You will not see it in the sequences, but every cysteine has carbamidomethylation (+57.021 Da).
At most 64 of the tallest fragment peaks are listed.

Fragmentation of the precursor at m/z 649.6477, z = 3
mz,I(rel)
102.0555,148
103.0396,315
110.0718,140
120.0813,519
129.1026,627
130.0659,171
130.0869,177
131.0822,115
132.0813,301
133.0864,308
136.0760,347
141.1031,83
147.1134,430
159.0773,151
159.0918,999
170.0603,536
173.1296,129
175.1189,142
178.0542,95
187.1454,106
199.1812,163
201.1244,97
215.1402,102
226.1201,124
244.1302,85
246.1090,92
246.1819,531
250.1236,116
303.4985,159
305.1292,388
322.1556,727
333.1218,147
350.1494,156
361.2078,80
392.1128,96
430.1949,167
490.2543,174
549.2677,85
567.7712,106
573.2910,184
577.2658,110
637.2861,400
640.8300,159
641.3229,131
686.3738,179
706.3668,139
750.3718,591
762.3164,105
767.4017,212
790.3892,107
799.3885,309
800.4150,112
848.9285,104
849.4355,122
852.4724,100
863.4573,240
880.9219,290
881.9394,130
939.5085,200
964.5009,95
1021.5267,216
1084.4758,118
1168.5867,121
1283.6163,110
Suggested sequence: WYADKDFGTLLM(+15.99)EDVK
Estimated probability: 99%
Close rivals: -
Mods: oxidation on M12
Elemental formula: C89H131N19O28S
Precursor mass error: +4.2 ppm
Share of listed intensity explained: 65%
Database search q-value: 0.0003
Source protein: Small ribosomal subunit protein uS3 (rpsC, A0ABT6T9Z9)
Protein positions: 22-37
Residues the ladder does not order: A3-D4
Fragment assignments:
imm E: 102.0555
imm F: 120.0813
y1-H2O+: 129.1026
y1-NH3+: 130.0869
int(GT-CO): 131.0822
imm Y: 136.0760
y1+: 147.1134
int(GT): 159.0773
imm W: 159.0918
int(TL-CO): 187.1454
int(TL): 215.1402
int(DK): 244.1302
y2+: 246.1819
a2+: 322.1556
b2+: 350.1494
y3+: 361.2078
int(M(+15.99)ED): 392.1128
int(ADKD): 430.1949
y4+: 490.2543
y5-CH4SO+: 573.2910
y5+: 637.2861
y6-CH4SO+: 686.3738
y12++: 706.3668
y6+: 750.3718
b6-NH3+: 762.3164
y14-H2O++: 790.3892
y14++: 799.3885
y15-CH4SO++: 848.9285
y15-CH4SO++ M+1: 849.4355
y7+: 863.4573
y15++: 880.9219
y8+: 964.5009
y9+: 1021.5267
b9+: 1084.4758
y10+: 1168.5867
y11+: 1283.6163

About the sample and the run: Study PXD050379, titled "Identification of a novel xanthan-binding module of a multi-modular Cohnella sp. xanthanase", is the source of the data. organism=Cohnella sp. Experimental condition: strain: 56 VKM B-36720; genome: JAZDQE000000000; material: culture supernatant (secretome); extract: in-gel tryptic digest. The peptides come from proteins digested with trypsin. These are HCD spectra acquired on Q Exactive HF.